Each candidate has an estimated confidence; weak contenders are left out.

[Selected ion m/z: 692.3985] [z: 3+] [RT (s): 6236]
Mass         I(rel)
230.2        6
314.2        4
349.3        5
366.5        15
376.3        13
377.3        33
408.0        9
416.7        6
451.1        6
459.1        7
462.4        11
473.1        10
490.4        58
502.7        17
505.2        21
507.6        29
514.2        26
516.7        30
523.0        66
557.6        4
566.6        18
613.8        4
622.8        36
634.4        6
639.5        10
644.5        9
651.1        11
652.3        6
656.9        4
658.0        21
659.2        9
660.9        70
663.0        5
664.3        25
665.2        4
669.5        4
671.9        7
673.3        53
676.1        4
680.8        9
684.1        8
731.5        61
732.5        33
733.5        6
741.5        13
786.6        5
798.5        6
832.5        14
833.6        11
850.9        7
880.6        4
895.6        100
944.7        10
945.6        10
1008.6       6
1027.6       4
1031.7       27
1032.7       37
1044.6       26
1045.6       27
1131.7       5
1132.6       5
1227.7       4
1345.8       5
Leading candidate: K(tmt)IFVGGLSPDTPEEK(tmt), probability 0.90
Modified residues: a TMT 6/10/11-plex tag on K1 and a TMT 6/10/11-plex tag on K15
Molecular formula: C89[13C]8H157N19[15N]2O28
Mass error: +1.0 ppm
Explained intensity: 41%
Cleavages seen: 6 of 14
Organism: Homo sapiens
Precursor neutral mass: 2074.174 Da
Order not shown by the fragments: K1-L7, P9-D10
Peak identities:
  366.5 y4^2
  376.3 y1
  473.1 b7^2
  507.6 b8-18^2
  516.7 b8^2
  523.0 y7^2
  566.6 y8^2
  622.8 b10^2 or y9^2
  634.4 y3
  673.3 b11^2
  731.5 y4
  732.5 y4 isotope
  832.5 y5
  944.7 b7
  1027.6 y7-17
  1031.7 b8
  1044.6 y7
  1131.7 y8
  1227.7 y9-17

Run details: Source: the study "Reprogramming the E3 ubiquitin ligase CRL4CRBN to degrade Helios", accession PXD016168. Taxonomy: Homo sapiens. Sample details: run type: fraction series; strain: Jurkat; material: cells; health: T-cell acute lymphoblastic leukemia cell line; time: 4 hours; tmt channels: vehicle (DMSO) x3, ALV1 1 µM, ALV2 1 µM; fraction: 19. Digestion was done with trypsin. Instrument: Orbitrap Fusion Lumos; fragmentation: CID. Fragment masses are of low resolution, good to about 0.5 m/z.